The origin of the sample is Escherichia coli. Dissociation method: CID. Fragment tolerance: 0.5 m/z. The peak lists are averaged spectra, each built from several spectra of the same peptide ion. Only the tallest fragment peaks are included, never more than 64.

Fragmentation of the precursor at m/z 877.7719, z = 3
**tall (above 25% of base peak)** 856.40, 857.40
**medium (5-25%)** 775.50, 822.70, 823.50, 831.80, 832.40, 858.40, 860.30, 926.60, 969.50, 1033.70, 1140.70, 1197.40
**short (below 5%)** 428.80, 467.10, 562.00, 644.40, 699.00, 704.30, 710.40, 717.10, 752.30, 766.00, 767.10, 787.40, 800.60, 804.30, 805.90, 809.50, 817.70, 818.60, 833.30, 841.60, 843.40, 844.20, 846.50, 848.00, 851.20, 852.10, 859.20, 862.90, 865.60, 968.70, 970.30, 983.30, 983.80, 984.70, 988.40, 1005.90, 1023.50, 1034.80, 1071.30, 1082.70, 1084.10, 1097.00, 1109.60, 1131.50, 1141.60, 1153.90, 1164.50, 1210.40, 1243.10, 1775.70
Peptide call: FGM(+15.99)DVTLAHPEGYDLIPDVVEVAK 0.99
Mods: oxidation on M3
Formula: C119H183N27O38S
Theoretical neutral mass: 2630.2938 Da
Bond coverage: 11 of 23
Source protein: Putative carbamoyltransferase YgeW (ygeW, Q46803)
Location: 218-241
Protein's organism: Escherichia coli
Ion assignments: 428.80: y8^2+; 467.10: b4; 644.40: y6; 775.50: b14^2+; 822.70: y15^2+ or b15-18^2+; 831.80: b15^2+; 851.20: b8; 856.40: y8; 857.40: y8 isotope; 926.60: y17^2+; 969.50: y9; 988.40: b9; 1033.70: y19^2+; 1140.70: y21^2+; 1197.40: y11; 1775.70: b16